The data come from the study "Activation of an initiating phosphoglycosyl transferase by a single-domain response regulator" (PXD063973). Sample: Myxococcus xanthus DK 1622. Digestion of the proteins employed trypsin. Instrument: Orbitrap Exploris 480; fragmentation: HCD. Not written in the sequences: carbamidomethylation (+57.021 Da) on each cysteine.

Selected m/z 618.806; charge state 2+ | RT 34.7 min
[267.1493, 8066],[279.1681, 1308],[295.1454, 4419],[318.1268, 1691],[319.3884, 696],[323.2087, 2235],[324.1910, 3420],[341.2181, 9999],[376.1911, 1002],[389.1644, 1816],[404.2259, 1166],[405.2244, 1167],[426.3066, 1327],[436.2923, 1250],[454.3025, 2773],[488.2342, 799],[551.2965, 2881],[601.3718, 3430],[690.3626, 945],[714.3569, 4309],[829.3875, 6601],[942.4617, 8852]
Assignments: 404.23 y4 | 551.30 y5 +F | 714.36 y6 +Y | 829.39 y7 +D | 942.46 y8 +L | 295.15 b2 +FF | 267.15 a2
Ranked matches:
  FFLDYFATGR - high
Bonds covered: 5 of 9
From protein: Phosphoribosylformylglycinamidine cyclo-ligase (purM, Q1D8V5)
Protein positions: 101-110
Stretches of unproven order: A7-R10